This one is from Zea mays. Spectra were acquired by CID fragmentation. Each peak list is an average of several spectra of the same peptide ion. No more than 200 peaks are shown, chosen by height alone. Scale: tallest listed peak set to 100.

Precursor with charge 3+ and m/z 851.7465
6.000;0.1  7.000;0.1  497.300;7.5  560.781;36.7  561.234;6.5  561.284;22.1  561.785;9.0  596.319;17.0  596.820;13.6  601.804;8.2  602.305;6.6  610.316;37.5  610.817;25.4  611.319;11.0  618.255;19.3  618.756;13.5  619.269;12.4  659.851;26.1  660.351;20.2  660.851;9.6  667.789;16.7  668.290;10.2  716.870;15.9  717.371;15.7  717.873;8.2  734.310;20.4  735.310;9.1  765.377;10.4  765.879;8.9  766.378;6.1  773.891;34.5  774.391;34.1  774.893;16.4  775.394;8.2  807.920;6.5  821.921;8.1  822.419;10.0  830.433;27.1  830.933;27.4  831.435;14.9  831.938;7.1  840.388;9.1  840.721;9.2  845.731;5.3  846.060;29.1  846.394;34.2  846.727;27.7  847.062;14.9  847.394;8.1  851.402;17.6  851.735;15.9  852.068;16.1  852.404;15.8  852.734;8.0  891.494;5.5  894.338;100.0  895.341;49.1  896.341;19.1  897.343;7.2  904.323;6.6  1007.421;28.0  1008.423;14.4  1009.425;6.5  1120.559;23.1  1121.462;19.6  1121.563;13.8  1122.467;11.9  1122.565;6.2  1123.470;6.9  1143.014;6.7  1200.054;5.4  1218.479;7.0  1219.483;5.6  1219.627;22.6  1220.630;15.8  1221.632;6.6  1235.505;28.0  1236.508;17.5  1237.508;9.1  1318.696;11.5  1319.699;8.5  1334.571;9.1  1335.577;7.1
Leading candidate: GVLNIVHGTNDVVNNIC(+57.02)DDEDIK
Assignment confidence: high
Lower-ranked matches: -
Modifications: carbamidomethylation on C17
Order not shown by the fragments: G1-I5, V6-T9, N10-D11, D18-K23
Fragment ions: 497.300 = b(5), 560.781 = b(11)++, 561.234 = y(9)++, 561.284 = b(11)++ isotope, 561.785 = b(11)++ 2nd isotope, 601.804 = b(12)-NH3++, 602.305 = b(12)-NH3++ isotope, 610.316 = b(12)++, 610.817 = b(12)++ isotope, 611.319 = b(12)++ 2nd isotope, 618.255 = y(10)++, 618.756 = y(10)++ isotope, 659.851 = b(13)++, 660.351 = b(13)++ isotope, 660.851 = b(13)++ 2nd isotope, 667.789 = y(11)++, 668.290 = y(11)++ isotope, 716.870 = b(14)++, 717.371 = b(14)++ isotope, 717.873 = b(14)++ 2nd isotope, 734.310 = y(6), 735.310 = y(6) isotope, 765.377 = b(15)-NH3++, 765.879 = b(15)-NH3++ isotope, 766.378 = b(15)-NH3++ 2nd isotope, 773.891 = b(15)++, 774.391 = b(15)++ isotope, 774.893 = b(15)++ 2nd isotope, 775.394 = b(15)++ 3rd isotope, 821.921 = b(16)-NH3++, 822.419 = b(16)-NH3++ isotope, 830.433 = b(16)++, 830.933 = b(16)++ isotope, 831.435 = b(16)++ 2nd isotope, 831.938 = b(16)++ 3rd isotope, 845.731 = precursor-H2O+++, 846.060 = precursor-NH3+++, 846.394 = precursor-NH3+++ isotope, 846.727 = precursor-NH3+++ 2nd isotope, 847.062 = precursor-NH3+++ 3rd isotope, 851.735 = precursor+++, 852.068 = precursor+++ isotope, 852.404 = precursor+++ 2nd isotope, 852.734 = precursor+++ 3rd isotope, 891.494 = b(9), 894.338 = y(7), 895.341 = y(7) isotope, 896.341 = y(7) 2nd isotope, 897.343 = y(7) 3rd isotope, 1007.421 = y(8), 1008.423 = y(8) isotope, 1009.425 = y(8) 2nd isotope, 1120.559 = b(11), 1121.462 = y(9), 1121.563 = b(11) isotope, 1122.467 = y(9) isotope, 1122.565 = b(11) 2nd isotope, 1123.470 = y(9) 2nd isotope, 1218.479 = y(10)-NH3, 1219.483 = y(10)-NH3 isotope, 1219.627 = b(12), 1220.630 = b(12) isotope, 1221.632 = b(12) 2nd isotope, 1235.505 = y(10), 1236.508 = y(10) isotope, 1237.508 = y(10) 2nd isotope, 1318.696 = b(13), 1319.699 = b(13) isotope, 1334.571 = y(11), 1335.577 = y(11) isotope